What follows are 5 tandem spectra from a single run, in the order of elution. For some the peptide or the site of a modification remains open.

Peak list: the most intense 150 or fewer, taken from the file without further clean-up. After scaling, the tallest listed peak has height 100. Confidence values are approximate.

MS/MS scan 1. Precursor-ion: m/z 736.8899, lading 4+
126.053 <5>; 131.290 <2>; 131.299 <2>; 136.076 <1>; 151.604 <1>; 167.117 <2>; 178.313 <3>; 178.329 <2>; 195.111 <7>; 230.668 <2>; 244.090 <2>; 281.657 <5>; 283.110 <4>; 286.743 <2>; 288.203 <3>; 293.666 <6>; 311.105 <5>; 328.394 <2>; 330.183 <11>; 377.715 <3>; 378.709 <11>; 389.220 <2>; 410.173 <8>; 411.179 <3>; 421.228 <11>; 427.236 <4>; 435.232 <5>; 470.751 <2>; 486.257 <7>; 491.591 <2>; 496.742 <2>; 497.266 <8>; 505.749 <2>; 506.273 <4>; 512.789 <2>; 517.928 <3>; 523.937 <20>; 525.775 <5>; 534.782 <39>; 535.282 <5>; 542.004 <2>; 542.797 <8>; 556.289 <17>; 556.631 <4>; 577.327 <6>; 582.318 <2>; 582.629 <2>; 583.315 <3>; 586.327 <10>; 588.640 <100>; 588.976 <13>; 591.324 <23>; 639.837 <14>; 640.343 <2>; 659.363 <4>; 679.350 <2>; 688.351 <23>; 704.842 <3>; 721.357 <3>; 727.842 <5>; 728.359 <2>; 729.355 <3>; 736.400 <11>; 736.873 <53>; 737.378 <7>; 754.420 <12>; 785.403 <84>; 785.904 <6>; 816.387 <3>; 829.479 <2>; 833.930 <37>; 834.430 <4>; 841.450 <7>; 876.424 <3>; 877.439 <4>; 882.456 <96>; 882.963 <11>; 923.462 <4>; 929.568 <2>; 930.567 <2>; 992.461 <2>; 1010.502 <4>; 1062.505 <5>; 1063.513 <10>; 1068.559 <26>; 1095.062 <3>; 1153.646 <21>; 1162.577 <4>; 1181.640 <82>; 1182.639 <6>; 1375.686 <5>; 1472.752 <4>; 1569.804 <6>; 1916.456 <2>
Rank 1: GRGPPPPPPSAGLPPPPPPPGADSPAPGERK, near certain
Monoisotopic mass: 2943.5355 Da; Bonds covered: 15 of 30
Fragment assignments: [(167.12, "internal-PP-28"), (195.11, "internal-PP"), (281.66, "b6^2"), (293.67, "y5^2"), (330.18, "b7^2"), (377.72, "y7^2"), (378.71, "b8^2"), (389.22, "internal-PPPP"), (421.23, "y8^2"), (427.24, "b9^2"), (470.75, "b10^2"), (491.59, "y15^3"), (497.27, "b11-18^2"), (505.75, "y10-17^2"), (506.27, "b11^2"), (523.94, "y16^3"), (525.78, "b12-18^2"), (534.78, "b12^2"), (535.28, "b12^2 13C"), (556.29, "y17^3"), (582.32, "b13-18^2"), (586.33, "y5"), (588.64, "y18^3"), (588.98, "y18^3 13C"), (591.32, "b13^2"), (659.36, "b7"), (679.35, "y14-18^2"), (688.35, "y14^2"), (728.36, "y15-17^2"), (754.42, "y7"), (785.40, "y16^2"), (785.90, "y16^2 13C"), (833.93, "y17^2"), (834.43, "y17^2 13C"), (841.45, "y8"), (882.46, "y18^2"), (882.96, "y18^2 13C"), (923.46, "b10-17"), (1010.50, "y10-17"), (1068.56, "b12"), (1095.06, "y23^2"), (1153.65, "a13"), (1181.64, "b13"), (1182.64, "b13 13C"), (1375.69, "y14"), (1472.75, "y15"), (1569.80, "y16")]

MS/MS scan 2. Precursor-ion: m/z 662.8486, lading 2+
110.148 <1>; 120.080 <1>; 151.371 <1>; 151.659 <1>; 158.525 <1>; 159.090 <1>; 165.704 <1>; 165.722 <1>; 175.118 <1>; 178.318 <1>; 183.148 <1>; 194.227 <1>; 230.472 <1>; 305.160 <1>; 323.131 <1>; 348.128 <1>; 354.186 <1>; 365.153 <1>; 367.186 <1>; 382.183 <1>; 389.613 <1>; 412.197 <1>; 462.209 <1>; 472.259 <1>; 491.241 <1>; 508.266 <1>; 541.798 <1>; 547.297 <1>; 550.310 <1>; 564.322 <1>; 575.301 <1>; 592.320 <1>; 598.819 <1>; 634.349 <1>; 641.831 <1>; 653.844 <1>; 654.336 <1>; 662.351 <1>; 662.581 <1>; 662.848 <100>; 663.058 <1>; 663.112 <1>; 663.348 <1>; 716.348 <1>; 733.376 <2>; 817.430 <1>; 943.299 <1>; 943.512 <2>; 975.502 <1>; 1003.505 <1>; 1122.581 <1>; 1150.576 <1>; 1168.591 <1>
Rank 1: [-17.0265]-QNRPIPQWFR, near certain
Monoisotopic mass: 1323.6836 Da; Bonds covered: 6 of 9
Fragment assignments: [(120.08, "imm(F)"), (159.09, "imm(W)"), (175.12, "y1"), (305.16, "y2-17"), (354.19, "a3"), (365.15, "b3-17"), (382.18, "b3"), (412.20, "internal-PQW"), (462.21, "b4-17"), (472.26, "y7^2"), (491.24, "y3-17"), (508.27, "y3"), (541.80, "y8-17^2"), (550.31, "y8^2"), (564.32, "a5"), (592.32, "b5"), (598.82, "y9-17^2"), (653.84, "prec-18^2"), (654.34, "prec-17^2"), (662.85, "prec^2"), (663.35, "prec^2 13C"), (716.35, "y5-17"), (733.38, "y5"), (817.43, "b7"), (943.51, "y7"), (1003.51, "b8"), (1122.58, "a9"), (1150.58, "b9")]

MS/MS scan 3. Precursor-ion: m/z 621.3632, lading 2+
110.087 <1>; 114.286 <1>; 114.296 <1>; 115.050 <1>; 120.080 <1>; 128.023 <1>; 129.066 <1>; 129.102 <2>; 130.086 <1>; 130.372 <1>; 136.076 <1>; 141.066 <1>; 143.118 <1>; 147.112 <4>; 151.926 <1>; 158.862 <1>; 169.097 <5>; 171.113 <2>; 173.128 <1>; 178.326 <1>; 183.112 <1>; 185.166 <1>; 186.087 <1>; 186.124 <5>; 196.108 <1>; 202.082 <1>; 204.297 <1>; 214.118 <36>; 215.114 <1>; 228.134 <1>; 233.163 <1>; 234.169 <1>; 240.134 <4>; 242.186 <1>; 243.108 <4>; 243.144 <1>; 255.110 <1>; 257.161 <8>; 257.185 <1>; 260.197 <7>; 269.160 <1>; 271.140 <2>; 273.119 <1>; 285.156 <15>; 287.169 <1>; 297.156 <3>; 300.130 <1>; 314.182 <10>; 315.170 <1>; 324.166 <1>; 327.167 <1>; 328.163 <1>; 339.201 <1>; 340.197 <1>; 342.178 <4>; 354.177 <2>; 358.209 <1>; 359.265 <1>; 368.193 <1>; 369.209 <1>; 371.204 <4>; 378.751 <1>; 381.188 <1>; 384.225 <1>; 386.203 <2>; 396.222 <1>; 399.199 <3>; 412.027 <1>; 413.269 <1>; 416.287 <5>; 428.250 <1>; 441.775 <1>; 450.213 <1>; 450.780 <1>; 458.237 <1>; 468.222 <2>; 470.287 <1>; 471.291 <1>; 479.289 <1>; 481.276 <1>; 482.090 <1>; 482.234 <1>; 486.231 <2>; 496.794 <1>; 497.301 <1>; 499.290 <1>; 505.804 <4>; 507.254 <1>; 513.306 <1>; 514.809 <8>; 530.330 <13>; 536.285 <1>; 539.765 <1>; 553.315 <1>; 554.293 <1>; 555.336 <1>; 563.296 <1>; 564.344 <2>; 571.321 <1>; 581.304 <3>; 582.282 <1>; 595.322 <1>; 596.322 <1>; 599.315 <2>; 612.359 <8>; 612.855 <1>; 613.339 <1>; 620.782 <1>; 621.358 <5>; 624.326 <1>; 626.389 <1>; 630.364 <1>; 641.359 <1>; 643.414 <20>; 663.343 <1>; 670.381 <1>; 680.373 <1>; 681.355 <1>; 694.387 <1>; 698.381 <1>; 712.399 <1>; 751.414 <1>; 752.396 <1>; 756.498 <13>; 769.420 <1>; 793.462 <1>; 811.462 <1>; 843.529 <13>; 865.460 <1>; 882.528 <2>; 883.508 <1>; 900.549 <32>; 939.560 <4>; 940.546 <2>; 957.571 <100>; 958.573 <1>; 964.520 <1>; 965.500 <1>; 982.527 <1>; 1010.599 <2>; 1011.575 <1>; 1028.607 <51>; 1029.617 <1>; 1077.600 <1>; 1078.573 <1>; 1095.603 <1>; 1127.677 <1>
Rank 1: GGVAGGSLLNGVLK, near certain
Monoisotopic mass: 1240.7139 Da; Bonds covered: 12 of 13; From protein: Eukaryotic translation initiation factor 2 subunit gamma (FGENESH: predicted gene_11.65, A0A061B552); Taxon: Rhodotorula toruloides
Fragment assignments: [(115.05, "b2"), (129.07, "internal-AG"), (129.10, "y1-18"), (130.09, "y1-17"), (143.12, "internal-VA-28"), (147.11, "y1"), (171.11, "internal-VA"), (186.09, "internal-AGG"), (186.12, "a3"), (196.11, "b3-18"), (202.08, "internal-GGS"), (214.12, "b3"), (228.13, "internal-LN"), (242.19, "y2-18"), (257.16, "a4"), (260.20, "y2"), (271.14, "internal-NGV"), (273.12, "internal-AGGS"), (285.16, "b4"), (314.18, "a5"), (324.17, "b5-18"), (342.18, "b5"), (359.27, "y3"), (371.20, "a6"), (378.75, "y7^2"), (381.19, "b6-18"), (384.23, "internal-LNGV"), (399.20, "b6"), (416.29, "y4"), (428.25, "internal-SLLN"), (441.78, "y9-18^2"), (450.78, "y9^2"), (458.24, "a7"), (468.22, "b7-18"), (470.29, "y10-18^2"), (479.29, "y10^2"), (486.23, "b7"), (505.80, "y11-18^2"), (513.31, "y5-17"), (514.81, "y11^2"), (530.33, "y5"), (555.34, "y12-18^2"), (564.34, "y12^2"), (571.32, "a8"), (581.30, "b8-18"), (599.32, "b8"), (612.36, "prec-18^2"), (626.39, "y6-17"), (643.41, "y6"), (694.39, "b9-18"), (712.40, "b9"), (756.50, "y7"), (843.53, "y8"), (865.46, "b11-18"), (900.55, "y9"), (939.56, "y10-18"), (940.55, "y10-17"), (957.57, "y10"), (958.57, "y10 13C"), (964.52, "b12-18"), (965.50, "b12-17"), (982.53, "b12"), (1010.60, "y11-18"), (1011.58, "y11-17"), (1028.61, "y11"), (1029.62, "y11 13C"), (1077.60, "b13-18"), (1127.68, "y12")]

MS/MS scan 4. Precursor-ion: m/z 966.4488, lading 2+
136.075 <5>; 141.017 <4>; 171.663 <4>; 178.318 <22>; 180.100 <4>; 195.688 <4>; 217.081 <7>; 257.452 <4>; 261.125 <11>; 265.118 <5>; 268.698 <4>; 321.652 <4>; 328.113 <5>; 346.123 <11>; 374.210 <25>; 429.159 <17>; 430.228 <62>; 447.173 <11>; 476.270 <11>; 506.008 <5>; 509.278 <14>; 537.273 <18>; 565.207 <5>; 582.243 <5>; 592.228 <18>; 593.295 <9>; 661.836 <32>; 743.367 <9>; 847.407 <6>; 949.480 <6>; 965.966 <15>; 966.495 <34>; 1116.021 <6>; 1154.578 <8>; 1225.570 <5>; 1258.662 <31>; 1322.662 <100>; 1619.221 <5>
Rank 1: TDETYPAGFM[+15.9949]DVISIEK, very likely
Monoisotopic mass: 1930.8870 Da; Bonds covered: 6 of 16
Fragment assignments: [(136.08, "imm(Y)"), (217.08, "b2"), (261.13, "internal-YP"), (265.12, "internal-TY"), (328.11, "b3-18"), (346.12, "b3"), (429.16, "b4-18"), (447.17, "b4"), (476.27, "y4"), (592.23, "b5-18"), (661.84, "y12^2"), (743.37, "y13^2"), (1154.58, "y10"), (1258.66, "y12-64"), (1322.66, "y12")]

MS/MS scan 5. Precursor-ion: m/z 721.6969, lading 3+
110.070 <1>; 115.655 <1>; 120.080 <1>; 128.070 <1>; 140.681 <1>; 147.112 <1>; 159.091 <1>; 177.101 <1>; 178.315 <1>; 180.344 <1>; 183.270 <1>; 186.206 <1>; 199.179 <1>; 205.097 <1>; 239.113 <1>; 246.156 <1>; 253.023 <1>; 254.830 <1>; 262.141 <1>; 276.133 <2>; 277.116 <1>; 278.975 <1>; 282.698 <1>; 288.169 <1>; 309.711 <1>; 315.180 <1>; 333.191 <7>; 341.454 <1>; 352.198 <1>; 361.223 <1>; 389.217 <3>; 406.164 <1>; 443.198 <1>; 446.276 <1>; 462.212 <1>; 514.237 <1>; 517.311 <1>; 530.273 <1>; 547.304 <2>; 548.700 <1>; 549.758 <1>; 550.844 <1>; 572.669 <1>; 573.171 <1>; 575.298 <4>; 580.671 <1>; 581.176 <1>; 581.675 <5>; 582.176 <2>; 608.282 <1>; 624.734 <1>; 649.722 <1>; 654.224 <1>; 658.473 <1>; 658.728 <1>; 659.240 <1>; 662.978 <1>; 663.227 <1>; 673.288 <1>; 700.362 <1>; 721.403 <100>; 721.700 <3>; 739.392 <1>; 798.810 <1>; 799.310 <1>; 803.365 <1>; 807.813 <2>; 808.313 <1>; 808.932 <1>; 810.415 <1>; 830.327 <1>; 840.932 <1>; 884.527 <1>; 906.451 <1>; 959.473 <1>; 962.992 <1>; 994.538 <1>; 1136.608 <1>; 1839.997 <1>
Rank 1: THLMSPAM[+15.9949]AAAAAIAGHLADAR, likely; or THLM[+15.9949]SPAMAAAAAIAGHLADAR, long shot
Fragment assignments under the best match: [(110.07, "imm(H)"), (239.11, "b2"), (246.16, "y2"), (352.20, "b3"), (443.20, "b8^2"), (514.24, "b10^2"), (549.76, "b11^2"), (700.36, "prec-64^3"), (721.70, "prec^3"), (739.39, "y7"), (808.93, "y18-64^2"), (810.42, "y8"), (840.93, "y18^2"), (906.45, "y19^2"), (959.47, "b20^2"), (962.99, "y20^2"), (994.54, "y10"), (1136.61, "y12")]

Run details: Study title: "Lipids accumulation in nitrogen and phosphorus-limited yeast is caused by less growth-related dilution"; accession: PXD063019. Species listed for the study: Yarrowia lipolytica and Rhodotorula toruloides. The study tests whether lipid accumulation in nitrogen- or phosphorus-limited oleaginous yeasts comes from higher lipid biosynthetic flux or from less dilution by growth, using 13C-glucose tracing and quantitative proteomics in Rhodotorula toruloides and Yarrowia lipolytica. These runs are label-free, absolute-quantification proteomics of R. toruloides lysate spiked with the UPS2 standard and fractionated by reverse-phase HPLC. Sample conditions: strain: IFO0880; material: cells; method: label-free data-dependent acquisition, Orbitrap Fusion Lumos. For digestion, trypsin was used. Precursors were fragmented using HCD.